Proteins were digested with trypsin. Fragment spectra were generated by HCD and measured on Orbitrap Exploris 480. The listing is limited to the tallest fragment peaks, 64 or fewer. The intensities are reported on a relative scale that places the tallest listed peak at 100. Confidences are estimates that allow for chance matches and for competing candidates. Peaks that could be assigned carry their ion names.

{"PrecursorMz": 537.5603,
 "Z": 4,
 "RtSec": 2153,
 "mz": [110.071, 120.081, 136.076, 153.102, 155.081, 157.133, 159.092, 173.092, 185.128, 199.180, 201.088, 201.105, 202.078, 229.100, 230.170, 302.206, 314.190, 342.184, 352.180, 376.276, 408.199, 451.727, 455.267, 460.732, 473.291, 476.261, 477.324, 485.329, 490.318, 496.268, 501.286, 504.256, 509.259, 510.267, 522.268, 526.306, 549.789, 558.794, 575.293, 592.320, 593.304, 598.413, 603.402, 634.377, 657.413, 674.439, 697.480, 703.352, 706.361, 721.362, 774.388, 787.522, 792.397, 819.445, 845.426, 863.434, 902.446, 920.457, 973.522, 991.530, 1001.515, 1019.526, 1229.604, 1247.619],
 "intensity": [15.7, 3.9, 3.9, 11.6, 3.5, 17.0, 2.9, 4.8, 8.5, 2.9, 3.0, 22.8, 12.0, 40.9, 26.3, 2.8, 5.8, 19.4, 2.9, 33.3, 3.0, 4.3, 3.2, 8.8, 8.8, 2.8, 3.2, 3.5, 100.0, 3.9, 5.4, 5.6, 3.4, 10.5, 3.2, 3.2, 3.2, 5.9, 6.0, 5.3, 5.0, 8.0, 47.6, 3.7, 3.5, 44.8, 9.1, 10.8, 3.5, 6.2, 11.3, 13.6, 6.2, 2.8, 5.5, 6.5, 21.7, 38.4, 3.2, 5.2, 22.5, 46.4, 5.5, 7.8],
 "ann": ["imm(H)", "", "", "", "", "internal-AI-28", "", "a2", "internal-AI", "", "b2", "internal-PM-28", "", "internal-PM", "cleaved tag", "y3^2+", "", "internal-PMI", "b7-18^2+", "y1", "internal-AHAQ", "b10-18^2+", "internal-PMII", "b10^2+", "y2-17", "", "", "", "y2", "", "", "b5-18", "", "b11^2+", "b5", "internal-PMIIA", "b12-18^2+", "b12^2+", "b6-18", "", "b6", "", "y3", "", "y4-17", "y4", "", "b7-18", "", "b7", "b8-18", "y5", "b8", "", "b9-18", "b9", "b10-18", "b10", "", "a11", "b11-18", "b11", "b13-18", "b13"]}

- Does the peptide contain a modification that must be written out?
  Yes; a TMT 6/10/11-plex tag on K19.

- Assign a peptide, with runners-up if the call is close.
  EAIAHAQAAGVPMIIAINK(+229.16) - 0.99

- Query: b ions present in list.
  b2, b5, b6, b7, b8, b9, b10, b11, b12 and b13.

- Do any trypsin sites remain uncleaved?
  It has none.

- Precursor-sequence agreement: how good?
  The mass error is -0.7 ppm, as the calculated m/z is 537.5607.

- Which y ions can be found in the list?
  y1, y2, y3, y4 and y5.